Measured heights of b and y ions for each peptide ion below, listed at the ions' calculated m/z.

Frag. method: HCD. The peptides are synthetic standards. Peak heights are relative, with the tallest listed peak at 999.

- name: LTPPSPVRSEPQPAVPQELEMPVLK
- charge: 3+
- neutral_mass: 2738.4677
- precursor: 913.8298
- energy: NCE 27
mass	I	ion
147.113	41	y1
215.139	121	b2
260.197	56	y2
294.183	41	y5²⁺
312.192	8	b3
359.265	5	y3
456.318	188	y4
543.797	15	y9²⁺
587.359	77	y5
592.323	999	y10²⁺
593.329	151	b6
641.857	80	y11²⁺
645.346	36	b12²⁺
693.872	12	b13²⁺
716.401	55	y6
725.902	166	y13²⁺
729.391	62	b14²⁺
778.925	105	b15²⁺
829.485	63	y7
838.458	28	y15²⁺
891.481	6	b17²⁺
956.002	9	b18²⁺
958.528	69	y8
1024.546	15	y18²⁺
1064.573	38	b10
1086.586	34	y9
1122.606	48	y20²⁺
1166.122	48	y21²⁺
1183.639	918	y10
1191.112	16	b22²⁺
1214.649	172	y22²⁺
1263.175	198	y23²⁺
1282.708	64	y11
1289.685	91	b12
1353.745	17	y12
1450.797	83	y13
1457.775	8	b14
1556.843	116	b15
1675.909	9	y15
//

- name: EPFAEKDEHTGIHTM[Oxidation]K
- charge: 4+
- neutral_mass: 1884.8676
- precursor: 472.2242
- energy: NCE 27
mass	I	ion
147.113	97	y1
227.103	19	b2
266.631	105	y4²⁺
294.148	41	y2
314.160	134	y8³⁺
323.173	21	y5²⁺
351.676	52	b6²⁺
351.684	52	y6²⁺
357.175	714	y9³⁺
374.171	11	b3
395.196	261	y3
395.512	61	b10³⁺
395.517	61	y10³⁺
402.208	314	y7²⁺
438.215	316	y11³⁺
445.208	26	b4
452.214	428	b12³⁺
470.737	184	y8²⁺
481.230	227	y12³⁺
497.900	44	b13³⁺
504.909	999	y13³⁺
532.255	105	y4
535.258	88	y9²⁺
553.931	886	y14³⁺
580.595	215	b15³⁺
586.282	52	y15³⁺
592.765	129	b10²⁺
592.772	129	y10²⁺
645.339	14	y5
656.819	116	y11²⁺
702.360	64	y6
721.341	78	y12²⁺
756.859	52	y13²⁺
803.408	47	y7
//

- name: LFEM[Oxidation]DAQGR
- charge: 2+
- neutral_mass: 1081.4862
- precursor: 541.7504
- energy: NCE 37
mass	I	ion
175.119	180	y1
216.122	9	y4²⁺
232.140	477	y2
261.160	437	b2
273.635	3	y5²⁺
347.153	60	y6²⁺
360.199	332	y3
390.202	72	b3
411.674	21	y7²⁺
431.236	999	y4
485.208	41	y8²⁺
537.238	7	b4
546.263	743	y5
652.265	4	b5
693.298	381	y6
723.302	10	b6
822.341	391	y7
969.409	96	y8
//

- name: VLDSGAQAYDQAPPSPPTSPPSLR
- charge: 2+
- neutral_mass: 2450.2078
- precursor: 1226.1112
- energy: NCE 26
mass	I	ion
175.119	13	y1
288.203	7	y2
472.288	12	y4
543.277	12	b6
569.341	172	y5
616.835	27	y12²⁺
656.373	37	y6
671.336	32	b7
742.373	60	b8
854.473	28	y8
905.436	27	b9
951.526	418	y9
1020.463	33	b10
1038.558	26	y10
1135.611	61	y11
1148.522	52	b11
1219.559	320	b12
1232.663	999	y12
1303.700	106	y13
1431.759	36	y14
1500.697	49	b15
1546.786	66	y15
1709.849	56	y16
1780.886	32	y17
//